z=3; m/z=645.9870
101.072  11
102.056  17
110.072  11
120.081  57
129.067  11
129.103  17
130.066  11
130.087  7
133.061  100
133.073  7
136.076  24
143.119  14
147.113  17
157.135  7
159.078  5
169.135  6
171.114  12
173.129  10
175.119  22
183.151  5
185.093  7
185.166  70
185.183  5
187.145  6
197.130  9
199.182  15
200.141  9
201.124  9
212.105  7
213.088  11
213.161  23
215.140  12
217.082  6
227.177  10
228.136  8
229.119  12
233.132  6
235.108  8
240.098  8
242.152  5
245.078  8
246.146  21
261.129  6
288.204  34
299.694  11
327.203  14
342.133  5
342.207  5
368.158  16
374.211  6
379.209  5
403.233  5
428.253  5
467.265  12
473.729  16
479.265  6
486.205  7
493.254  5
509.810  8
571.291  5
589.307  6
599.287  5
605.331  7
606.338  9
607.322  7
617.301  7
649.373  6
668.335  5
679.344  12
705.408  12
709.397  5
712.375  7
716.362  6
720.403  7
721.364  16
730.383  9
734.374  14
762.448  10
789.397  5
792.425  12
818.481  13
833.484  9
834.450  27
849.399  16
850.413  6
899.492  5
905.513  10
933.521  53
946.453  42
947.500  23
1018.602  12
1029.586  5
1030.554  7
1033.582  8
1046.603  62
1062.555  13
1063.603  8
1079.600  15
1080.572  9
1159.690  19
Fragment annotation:
175.12  y1 +R
288.20  y2 +L
403.23  y3 +D
605.33  y5 +TT
734.37  y6 +E
849.40  y7 +D
946.45  y8 +P
473.73  y8^2
617.30  b5
730.38  b6 +I
716.36  y6-18
486.21  b4-18
599.29  b5-18
712.38  b6-18
102.06  a1
215.14  a2
589.31  a5
Top candidate: ELNM[Oxidation]IIM[Oxidation]LPDETTDLR (confidence 99%)
Chemical formula: C81H138N20O30S2 | Precursor mass error: +3.2 ppm | Explained intensity: 17% | Backbone bonds with an ion: 9 of 15 | Taxon: Homo sapiens | Order taken from the database: E1-I5, M7-L8

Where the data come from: Derived from Homo sapiens. The sample: strain: U-2 OS; material: cells. The peptides result from digestion with trypsin. Recorded with HCD fragmentation (instrument: Q Exactive HF).